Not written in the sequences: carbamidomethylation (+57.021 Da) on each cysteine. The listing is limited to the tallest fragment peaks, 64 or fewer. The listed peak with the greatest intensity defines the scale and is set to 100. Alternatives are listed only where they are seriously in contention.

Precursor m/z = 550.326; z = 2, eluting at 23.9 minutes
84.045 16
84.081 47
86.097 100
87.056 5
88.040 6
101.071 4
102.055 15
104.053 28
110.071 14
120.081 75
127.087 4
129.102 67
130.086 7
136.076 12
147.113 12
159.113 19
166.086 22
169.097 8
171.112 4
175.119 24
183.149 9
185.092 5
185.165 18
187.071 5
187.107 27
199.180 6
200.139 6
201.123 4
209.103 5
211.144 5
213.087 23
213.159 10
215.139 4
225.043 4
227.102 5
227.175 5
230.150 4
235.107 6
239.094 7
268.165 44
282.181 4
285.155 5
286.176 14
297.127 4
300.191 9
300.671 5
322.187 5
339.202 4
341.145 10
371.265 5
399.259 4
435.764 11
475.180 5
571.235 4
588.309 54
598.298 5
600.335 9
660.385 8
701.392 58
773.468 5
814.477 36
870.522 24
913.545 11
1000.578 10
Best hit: VSVILGNIER, 99%
Formula: C48H86N14O15; Intensity explained: 51%; Taxon: Coprothermobacter proteolyticus; Residues whose order the peaks leave open: G6-E9
What each peak is: 86.097 = imm L/I; 701.392 = y6; 588.309 = y5; 268.165 = b3-H2O; 814.477 = y7; 187.107 = b2; 175.119 = y1; 159.113 = a2; 185.165 = VI-CO internal; 84.045 = imm E-H2O; 102.055 = imm E; 286.176 = b3; 913.545 = y8; 213.159 = VI internal; 1000.578 = y9; 300.191 = SVI internal; 169.097 = b2-H2O; 199.180 = IL-CO internal; 227.175 = IL internal; 371.265 = a4; 87.056 = imm N; 285.155 = LGN internal; 399.259 = b4; 171.112 = LG internal; 282.181 = SVI-H2O internal

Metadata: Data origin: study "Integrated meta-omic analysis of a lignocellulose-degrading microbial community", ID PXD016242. Experimental condition: organism: SEM1b microbial consortium (Ruminiclostridium thermocellum, Coprothermobacter proteolyticus, Methanothermobacter thermautotrophicus and others); material: cells from culture; medium: spruce cellulose medium; time: 13 h. Proteins were cut into peptides with trypsin. MS/MS on Q Exactive, fragmentation by HCD.